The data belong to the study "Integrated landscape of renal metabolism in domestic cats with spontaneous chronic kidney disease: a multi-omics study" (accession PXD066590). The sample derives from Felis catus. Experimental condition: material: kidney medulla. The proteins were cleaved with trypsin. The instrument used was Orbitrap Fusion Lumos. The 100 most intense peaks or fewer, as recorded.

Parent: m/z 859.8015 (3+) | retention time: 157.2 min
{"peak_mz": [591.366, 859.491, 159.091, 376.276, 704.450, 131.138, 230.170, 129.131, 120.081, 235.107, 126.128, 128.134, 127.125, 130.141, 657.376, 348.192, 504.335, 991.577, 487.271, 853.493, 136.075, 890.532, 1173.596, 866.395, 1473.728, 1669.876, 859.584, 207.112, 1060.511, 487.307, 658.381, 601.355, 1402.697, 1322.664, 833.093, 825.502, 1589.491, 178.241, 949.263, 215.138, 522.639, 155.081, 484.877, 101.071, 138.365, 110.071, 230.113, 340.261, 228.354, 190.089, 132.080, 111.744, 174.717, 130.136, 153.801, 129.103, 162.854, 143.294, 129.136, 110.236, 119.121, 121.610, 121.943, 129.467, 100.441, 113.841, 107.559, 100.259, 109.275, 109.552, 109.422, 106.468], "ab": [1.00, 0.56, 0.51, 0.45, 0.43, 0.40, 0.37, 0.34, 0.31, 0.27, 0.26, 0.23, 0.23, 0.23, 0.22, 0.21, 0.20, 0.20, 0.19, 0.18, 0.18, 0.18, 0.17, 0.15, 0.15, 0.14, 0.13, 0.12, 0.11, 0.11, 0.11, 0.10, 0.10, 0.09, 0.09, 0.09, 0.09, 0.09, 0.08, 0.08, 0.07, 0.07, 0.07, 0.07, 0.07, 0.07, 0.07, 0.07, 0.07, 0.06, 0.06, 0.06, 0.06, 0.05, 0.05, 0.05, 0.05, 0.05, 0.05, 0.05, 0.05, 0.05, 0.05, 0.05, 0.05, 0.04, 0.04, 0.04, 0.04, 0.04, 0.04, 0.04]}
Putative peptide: AYIFIDEAHITQALTWLSQK[TMT6plex]
Confidence in the match: 99%
Molecular formula: C118[13C]4H186N27[15N]O33; Intensity explained: 66%; Backbone bonds with an ion: 12 of 19; From protein: Alpha-2-macroglobulin (A2M, A0ABI7YCN6); Residues: 1044-1063
Annotated peaks: 591.366 -> y3 | 159.091 -> imm(W) | 376.276 -> y1 | 704.450 -> y4 | 131.138 -> reporter | 230.170 -> cleaved tag | 129.131 -> reporter | 120.081 -> imm(F) | 235.107 -> b2 | 126.128 -> reporter | 128.134 -> reporter | 127.125 -> reporter | 130.141 -> reporter | 348.192 -> b3 | 504.335 -> y2 | 991.577 -> y6 | 136.075 -> imm(Y) | 890.532 -> y5 | 1173.596 -> b10 | 1473.728 -> b13 | 207.112 -> a2 | 1060.511 -> b9 | 487.307 -> y2-NH3 | 1402.697 -> b12 | 215.138 -> int. IT | 101.071 -> imm(Q) | 110.071 -> imm(H) | 230.113 -> int. TQ | 130.136 -> reporter | 129.136 -> reporter